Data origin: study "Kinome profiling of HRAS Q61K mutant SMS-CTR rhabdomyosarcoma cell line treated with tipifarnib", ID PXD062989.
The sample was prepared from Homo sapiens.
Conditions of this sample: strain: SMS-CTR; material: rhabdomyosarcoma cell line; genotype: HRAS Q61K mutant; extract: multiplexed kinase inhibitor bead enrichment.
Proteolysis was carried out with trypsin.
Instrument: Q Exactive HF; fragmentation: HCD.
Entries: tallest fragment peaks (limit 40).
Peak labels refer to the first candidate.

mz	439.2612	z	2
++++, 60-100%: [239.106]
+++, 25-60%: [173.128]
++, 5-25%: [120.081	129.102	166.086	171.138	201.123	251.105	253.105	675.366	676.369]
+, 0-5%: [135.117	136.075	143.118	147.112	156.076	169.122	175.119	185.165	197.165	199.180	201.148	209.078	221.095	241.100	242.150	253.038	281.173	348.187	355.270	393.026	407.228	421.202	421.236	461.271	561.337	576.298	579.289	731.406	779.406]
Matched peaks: no ion series assigned
Match: unassigned
Neutral mass: 876.508 Da